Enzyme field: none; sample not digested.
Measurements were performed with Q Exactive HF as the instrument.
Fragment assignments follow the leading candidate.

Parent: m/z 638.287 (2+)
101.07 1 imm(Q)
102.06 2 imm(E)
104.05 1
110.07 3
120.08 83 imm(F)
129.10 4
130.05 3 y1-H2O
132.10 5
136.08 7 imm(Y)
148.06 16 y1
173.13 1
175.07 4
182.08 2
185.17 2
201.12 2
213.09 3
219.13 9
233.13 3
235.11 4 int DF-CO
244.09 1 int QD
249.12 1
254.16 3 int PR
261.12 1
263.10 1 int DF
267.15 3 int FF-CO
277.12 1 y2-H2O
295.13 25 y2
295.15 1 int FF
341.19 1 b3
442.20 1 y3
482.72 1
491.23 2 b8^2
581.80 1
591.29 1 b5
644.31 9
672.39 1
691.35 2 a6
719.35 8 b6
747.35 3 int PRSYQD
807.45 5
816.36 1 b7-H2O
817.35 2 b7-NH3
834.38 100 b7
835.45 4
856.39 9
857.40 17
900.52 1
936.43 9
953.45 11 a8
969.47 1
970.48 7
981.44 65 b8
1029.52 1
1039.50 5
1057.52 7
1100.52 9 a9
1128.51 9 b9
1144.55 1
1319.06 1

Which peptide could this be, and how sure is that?
SPRSYQDFFE (99%)

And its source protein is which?
Cyclic AMP-dependent transcription factor ATF-6 alpha (ATF6, P18850), residues 548 to 557.